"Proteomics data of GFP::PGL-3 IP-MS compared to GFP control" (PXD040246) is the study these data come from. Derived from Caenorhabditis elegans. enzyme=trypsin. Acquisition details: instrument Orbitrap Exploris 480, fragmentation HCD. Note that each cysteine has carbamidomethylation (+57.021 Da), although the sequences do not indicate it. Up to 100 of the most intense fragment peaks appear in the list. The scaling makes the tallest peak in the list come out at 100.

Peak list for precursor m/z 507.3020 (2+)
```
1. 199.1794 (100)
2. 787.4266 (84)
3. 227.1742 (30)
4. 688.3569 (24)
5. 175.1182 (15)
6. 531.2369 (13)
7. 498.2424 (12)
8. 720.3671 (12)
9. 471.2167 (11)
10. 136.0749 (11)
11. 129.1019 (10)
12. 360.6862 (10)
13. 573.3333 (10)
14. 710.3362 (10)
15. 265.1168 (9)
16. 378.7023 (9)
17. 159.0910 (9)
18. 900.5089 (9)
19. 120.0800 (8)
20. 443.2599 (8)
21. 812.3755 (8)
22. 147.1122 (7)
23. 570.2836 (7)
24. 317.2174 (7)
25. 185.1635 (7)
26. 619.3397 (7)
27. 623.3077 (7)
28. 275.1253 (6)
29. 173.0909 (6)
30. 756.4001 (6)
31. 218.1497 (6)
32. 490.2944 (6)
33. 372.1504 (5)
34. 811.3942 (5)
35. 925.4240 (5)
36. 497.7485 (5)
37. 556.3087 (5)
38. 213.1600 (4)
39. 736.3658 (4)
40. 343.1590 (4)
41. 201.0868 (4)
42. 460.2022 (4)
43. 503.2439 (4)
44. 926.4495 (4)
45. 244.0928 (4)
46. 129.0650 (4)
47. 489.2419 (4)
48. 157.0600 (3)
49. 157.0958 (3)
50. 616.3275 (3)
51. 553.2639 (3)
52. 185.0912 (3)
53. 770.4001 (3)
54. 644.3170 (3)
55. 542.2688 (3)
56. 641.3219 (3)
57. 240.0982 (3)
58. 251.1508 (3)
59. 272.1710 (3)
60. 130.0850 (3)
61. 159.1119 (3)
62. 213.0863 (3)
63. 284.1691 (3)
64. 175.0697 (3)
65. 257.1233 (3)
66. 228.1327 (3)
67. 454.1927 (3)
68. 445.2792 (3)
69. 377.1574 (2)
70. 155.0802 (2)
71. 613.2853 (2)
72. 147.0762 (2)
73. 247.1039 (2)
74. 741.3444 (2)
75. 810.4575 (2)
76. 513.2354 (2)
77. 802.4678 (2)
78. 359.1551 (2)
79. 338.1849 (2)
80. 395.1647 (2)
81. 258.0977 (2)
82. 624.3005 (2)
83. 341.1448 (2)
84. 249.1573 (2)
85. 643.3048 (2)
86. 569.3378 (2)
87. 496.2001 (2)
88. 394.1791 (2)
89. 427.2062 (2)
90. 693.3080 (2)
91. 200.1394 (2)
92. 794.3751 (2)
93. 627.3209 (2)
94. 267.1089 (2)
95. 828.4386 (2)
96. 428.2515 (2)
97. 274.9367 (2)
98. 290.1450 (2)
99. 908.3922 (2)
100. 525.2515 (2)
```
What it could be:
  LIVDQQVAK (0.99)
Molecular formula: C45H80N12O14 | Bonds covered: 8 of 8 | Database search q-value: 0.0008
Interpreted peaks:
  129.1019 y1-H2O
  130.0850 y1-NH3
  147.1122 y1
  185.1635 int(IV-CO)
  199.1794 a2
  200.1394 y2-H2O
  213.1600 int(IV)
  218.1497 y2
  227.1742 b2
  228.1327 int(QV)
  244.0928 int(DQ)
  257.1233 int(QQ)
  317.2174 y3
  343.1590 int(VDQ)
  372.1504 int(DQQ)
  428.2515 y4-NH3
  445.2792 y4
  471.2167 int(VDQQ)
  556.3087 y5-NH3
  573.3333 y5
  688.3569 y6
  770.4001 y7-NH3
  787.4266 y7
  900.5089 y8